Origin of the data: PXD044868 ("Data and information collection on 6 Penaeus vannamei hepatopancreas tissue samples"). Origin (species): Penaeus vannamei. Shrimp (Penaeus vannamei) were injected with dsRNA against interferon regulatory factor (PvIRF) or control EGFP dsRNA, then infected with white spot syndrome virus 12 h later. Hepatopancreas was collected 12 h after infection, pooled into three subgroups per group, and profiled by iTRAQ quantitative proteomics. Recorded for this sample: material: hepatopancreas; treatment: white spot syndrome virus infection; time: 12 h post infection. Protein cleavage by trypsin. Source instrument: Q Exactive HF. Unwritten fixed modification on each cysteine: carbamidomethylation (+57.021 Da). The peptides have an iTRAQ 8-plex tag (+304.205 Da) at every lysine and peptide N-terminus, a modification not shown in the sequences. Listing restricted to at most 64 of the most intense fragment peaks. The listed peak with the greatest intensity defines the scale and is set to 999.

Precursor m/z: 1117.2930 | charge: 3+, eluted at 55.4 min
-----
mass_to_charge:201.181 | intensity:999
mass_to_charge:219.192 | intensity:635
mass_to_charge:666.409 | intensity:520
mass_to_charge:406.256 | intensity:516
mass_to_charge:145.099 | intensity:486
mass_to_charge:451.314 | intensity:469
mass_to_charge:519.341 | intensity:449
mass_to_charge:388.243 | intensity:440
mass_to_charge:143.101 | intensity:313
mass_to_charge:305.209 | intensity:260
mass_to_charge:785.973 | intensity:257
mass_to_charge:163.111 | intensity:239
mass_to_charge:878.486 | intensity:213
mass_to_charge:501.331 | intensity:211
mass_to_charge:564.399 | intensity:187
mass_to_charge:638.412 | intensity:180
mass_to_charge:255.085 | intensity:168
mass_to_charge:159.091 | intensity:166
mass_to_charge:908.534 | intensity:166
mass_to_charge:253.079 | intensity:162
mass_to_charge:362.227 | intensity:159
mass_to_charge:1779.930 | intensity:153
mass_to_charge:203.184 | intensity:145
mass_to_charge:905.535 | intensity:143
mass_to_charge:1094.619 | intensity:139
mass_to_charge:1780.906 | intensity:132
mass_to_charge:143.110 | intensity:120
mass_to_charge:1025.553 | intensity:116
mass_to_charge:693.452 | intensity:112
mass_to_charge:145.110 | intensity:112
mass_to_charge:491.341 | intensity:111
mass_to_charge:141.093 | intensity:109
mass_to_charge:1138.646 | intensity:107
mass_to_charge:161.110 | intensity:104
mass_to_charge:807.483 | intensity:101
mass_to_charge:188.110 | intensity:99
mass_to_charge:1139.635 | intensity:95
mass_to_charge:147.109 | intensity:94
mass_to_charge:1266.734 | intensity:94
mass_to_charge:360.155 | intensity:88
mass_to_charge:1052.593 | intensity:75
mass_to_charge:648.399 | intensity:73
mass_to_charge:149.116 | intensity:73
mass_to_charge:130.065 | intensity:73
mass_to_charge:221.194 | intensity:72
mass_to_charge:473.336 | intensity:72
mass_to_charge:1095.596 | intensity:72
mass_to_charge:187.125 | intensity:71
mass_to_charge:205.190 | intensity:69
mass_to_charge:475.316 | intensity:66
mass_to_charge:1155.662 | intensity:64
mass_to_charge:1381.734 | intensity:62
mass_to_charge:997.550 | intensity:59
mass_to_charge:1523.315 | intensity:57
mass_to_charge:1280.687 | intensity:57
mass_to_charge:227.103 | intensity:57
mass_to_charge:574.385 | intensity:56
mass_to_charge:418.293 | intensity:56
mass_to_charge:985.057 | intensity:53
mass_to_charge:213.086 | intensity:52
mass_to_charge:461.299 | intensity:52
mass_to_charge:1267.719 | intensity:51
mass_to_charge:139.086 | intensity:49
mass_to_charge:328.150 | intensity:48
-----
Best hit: TIFPDFLKPETATWWTNELK (0.99)
Modified residues: only the fixed ones | Elemental formula: C138[13C]21H241N34[15N]3O41 | Precursor error: +1.4 ppm | Intensity explained: 47% | Backbone bonds with an ion: 14 of 19 | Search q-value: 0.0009 | Precursor neutral mass: 3348.857 Da | Residues whose order the peaks leave open: P4-D5, P9-A12, N17-E18
Interpreted peaks: 159.091 immonium W | 213.086 internal PD | 227.103 internal PE | 305.209 tag ion | 328.150 internal PET | 360.155 internal FPD | 406.256 b1 | 451.314 y1 | 491.341 a2 | 501.331 b2-H2O | 519.341 b2 | 564.399 y2 | 638.412 a3 | 648.399 b3-H2O | 666.409 b3 | 693.452 internal FLK | 785.973 b8^2+ | 807.483 y4 | 878.486 b5 | 905.535 internal PDFLK | 908.534 y5 | 985.057 b12^2+ | 1025.553 b6 | 1094.619 y6 | 1138.646 b7 | 1280.687 y7 | 1381.734 y8 | 1779.930 y12